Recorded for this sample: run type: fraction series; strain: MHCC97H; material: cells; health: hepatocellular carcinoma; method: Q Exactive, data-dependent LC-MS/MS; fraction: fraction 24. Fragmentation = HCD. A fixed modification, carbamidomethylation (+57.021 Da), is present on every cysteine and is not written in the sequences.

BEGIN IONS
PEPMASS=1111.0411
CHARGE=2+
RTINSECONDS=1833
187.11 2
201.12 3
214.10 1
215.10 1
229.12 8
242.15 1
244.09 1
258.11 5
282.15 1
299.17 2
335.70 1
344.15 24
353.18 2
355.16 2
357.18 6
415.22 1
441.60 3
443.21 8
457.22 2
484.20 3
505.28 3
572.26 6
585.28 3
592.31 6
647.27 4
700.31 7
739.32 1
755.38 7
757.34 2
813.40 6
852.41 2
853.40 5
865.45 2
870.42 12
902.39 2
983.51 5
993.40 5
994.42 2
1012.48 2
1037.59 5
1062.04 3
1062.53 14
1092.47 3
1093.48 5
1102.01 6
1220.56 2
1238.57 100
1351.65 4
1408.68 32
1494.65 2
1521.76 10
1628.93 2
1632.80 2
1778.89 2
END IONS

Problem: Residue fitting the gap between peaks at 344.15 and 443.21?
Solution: Gap of 99.06 observed, consistent with residue mass 99.07 for valine (V).

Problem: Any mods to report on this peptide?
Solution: No, none to report.

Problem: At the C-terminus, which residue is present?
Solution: Lysine, i.e. K.

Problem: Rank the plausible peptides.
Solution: DLDVEQLGIPEQEYSCVVK
Probability correct: 0.99

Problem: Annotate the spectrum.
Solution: {"187.11": "int(DV-CO)", "201.12": "a2", "215.10": "int(DV)", "229.12": "b2", "242.15": "int(QL)", "258.11": "int(EQ)", "299.17": "int(QLG)", "344.15": "b3", "355.16": "int(PEQ)", "357.18": "int(VEQ)", "415.22": "a4", "443.21": "b4", "484.20": "int(PEQE)", "505.28": "y4", "572.26": "b5", "592.31": "y5", "647.27": "int(PEQEY)", "700.31": "b6", "755.38": "y6", "813.40": "b7", "852.41": "b8-H2O", "853.40": "b8-NH3", "870.42": "b8", "983.51": "b9", "1012.48": "y8", "1220.56": "y10-H2O", "1238.57": "y10", "1351.65": "y11", "1408.68": "y12", "1521.76": "y13", "1632.80": "y14-NH3"}

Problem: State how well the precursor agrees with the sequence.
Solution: Against the calculated m/z of 1111.0383, the error is +2.5 ppm.

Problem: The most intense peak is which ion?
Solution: The signal at m/z 1238.57 is annotated y10: the last 10 residues (PEQEYSCVVK), charge 1+.

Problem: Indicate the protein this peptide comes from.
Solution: Proliferating cell nuclear antigen (PCNA, P12004), residues 120 to 138.

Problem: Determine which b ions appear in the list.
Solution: b2, b3, b4, b5, b6, b7, b8 and b9.